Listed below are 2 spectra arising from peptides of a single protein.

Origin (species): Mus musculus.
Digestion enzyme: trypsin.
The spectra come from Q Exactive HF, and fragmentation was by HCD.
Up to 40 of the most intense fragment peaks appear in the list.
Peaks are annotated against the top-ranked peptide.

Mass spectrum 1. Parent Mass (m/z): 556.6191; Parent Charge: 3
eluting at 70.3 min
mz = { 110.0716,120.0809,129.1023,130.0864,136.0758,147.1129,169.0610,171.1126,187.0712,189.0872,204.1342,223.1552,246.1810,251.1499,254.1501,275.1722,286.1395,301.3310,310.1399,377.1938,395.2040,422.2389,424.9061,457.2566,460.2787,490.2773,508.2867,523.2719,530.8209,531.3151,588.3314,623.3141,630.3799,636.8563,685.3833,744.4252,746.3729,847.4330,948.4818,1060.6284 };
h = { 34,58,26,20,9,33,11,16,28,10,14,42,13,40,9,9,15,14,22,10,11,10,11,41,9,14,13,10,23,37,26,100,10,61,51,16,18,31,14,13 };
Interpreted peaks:
ion	m/z
y1	147.1129
y2	246.1810
y4	460.2787
y5	531.3151
y6	630.3799
y7	744.4252
y8	847.4330
y9	948.4818
y10++	523.2719
b2	251.1499
b4	395.2040
b5	508.2867
b6	623.3141
y1-H2O	129.1023
y1-NH3	130.0864
b4-H2O	377.1938
b5-H2O	490.2773
a2	223.1552
int. IG	171.1126
int. AD	187.0712
int. VAD	286.1395
imm(H)	110.0716
Candidates:
  HIGSIDPTCNVADVVK (99%)

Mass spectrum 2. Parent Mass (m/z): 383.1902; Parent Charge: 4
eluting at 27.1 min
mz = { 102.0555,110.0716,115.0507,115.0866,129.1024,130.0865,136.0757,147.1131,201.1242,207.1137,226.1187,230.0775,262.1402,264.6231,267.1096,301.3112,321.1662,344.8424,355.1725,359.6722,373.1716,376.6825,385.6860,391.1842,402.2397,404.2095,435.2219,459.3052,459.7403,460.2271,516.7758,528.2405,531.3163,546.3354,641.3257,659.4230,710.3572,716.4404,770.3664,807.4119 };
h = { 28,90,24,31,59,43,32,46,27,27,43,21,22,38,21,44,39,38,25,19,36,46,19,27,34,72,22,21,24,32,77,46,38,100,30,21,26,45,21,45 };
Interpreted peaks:
ion	m/z
y1	147.1131
y2	262.1402
y3	391.1842
y4	528.2405
y4++	264.6231
y5	641.3257
y5++	321.1662
y6	770.3664
y6++	385.6860
y7++	435.2219
y1-H2O	129.1024
y1-NH3	130.0865
y3-H2O	373.1716
y6-H2O++	376.6825
imm(E)	102.0555
imm(H)	110.0716
Candidates:
  NSMRATVELHEDK (99%)

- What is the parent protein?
  [Pyruvate dehydrogenase (acetyl-transferring)] kinase isozyme 3, mitochondrial (Pdk3, Q922H2).

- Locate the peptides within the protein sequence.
  HIGSIDPTCNVADVVK (183-198), NSMRATVELHEDK (251-263).

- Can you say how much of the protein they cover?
  They cover 7% of the protein, 29 of its 415 residues.